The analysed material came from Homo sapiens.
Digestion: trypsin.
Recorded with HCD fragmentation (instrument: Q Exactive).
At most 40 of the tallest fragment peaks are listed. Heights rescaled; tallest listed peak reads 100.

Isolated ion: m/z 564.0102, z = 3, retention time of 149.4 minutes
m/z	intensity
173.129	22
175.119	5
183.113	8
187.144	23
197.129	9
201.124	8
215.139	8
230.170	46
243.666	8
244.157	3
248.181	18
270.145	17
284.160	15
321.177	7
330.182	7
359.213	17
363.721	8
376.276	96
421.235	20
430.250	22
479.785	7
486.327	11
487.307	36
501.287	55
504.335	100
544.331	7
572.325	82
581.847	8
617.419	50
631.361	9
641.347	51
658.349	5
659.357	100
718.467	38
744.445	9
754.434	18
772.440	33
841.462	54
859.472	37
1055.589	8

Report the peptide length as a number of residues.
Residues: 12.

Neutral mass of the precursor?
The expression (m/z − 1.00728) × 3 evaluates to 1689.009 Da.

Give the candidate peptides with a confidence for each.
* [+229.1629]-EAAASLSLTLQK[+229.1629] (confidence 0.99)

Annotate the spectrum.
[(376.28, "y(1) +K[+229.1629]"), (504.34, "y(2) +Q"), (617.42, "y(3) +L"), (718.47, "y(4) +T"), (359.21, "b(1) +[+229.1629]-E"), (430.25, "b(2) +A"), (501.29, "b(3) +A"), (572.33, "b(4) +A"), (659.36, "b(5) +S"), (772.44, "b(6) +L"), (859.47, "b(7) +S"), (486.33, "y(2)-H2O"), (487.31, "y(2)-NH3"), (244.16, "y(2)-NH3++"), (641.35, "b(5)-H2O"), (754.43, "b(6)-H2O"), (841.46, "b(7)-H2O"), (1055.59, "b(9)-H2O"), (544.33, "a(4)"), (631.36, "a(5)"), (744.45, "a(6)"), (173.13, "SL-CO internal"), (183.11, "SL-H2O internal"), (187.14, "LT-CO internal"), (197.13, "LT-H2O internal"), (201.12, "SL internal"), (215.14, "LT internal"), (230.17, "tag ion")]

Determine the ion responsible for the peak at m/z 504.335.
The peak at m/z 504.335 is the ion y(2), which here means the last 2 residues (QK), charge 1+.

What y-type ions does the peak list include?
y1, y2, y3 and y4.

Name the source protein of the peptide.
SUN domain-containing protein 2 (SUN2, Q9UH99), residues 506 to 517.